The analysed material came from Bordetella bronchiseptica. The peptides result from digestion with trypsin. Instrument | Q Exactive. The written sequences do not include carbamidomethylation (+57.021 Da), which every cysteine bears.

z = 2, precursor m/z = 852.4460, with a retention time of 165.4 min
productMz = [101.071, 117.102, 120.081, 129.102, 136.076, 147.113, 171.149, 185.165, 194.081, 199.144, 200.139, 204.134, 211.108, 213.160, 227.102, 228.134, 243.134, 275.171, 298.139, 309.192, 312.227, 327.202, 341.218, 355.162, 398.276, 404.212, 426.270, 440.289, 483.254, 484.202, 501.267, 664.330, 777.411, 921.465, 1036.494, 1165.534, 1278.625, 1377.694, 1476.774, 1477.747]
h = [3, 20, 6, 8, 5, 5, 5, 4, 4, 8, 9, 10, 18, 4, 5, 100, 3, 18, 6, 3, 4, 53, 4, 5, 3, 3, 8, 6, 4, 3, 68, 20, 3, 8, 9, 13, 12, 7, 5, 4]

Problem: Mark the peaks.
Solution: y1 at 147.113; y2 at 204.134; y3 at 275.171; y4 at 404.212; y5 at 501.267; y6 at 664.330; y7 at 777.411; y9 at 921.465; y10 at 1036.494; y11 at 1165.534; y12 at 1278.625; y13 at 1377.694; b2 at 228.134; b3 at 327.202; b4 at 426.270; y1-H2O at 129.102; y5-H2O at 483.254; b2-NH3 at 211.108; b3-H2O at 309.192; a2 at 200.139; a4 at 398.276; int(VV-CO) at 171.149; int(VL-CO) at 185.165; int(VV) at 199.144; int(VL) at 213.160; int(PE) at 227.102; int(LE) at 243.134; int(PEA) at 298.139; int(VVL) at 312.227; int(PEAG) at 355.162; int(QVVL) at 440.289; Q immonium at 101.071; Y immonium at 136.076

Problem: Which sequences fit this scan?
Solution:
1) VQVVLEDGSIYPEAGK, probability 0.99

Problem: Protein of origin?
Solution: Multidrug efflux periplasmic linker protein BpeA (bpeA, A0ABR4R9J4), residues 266 to 281.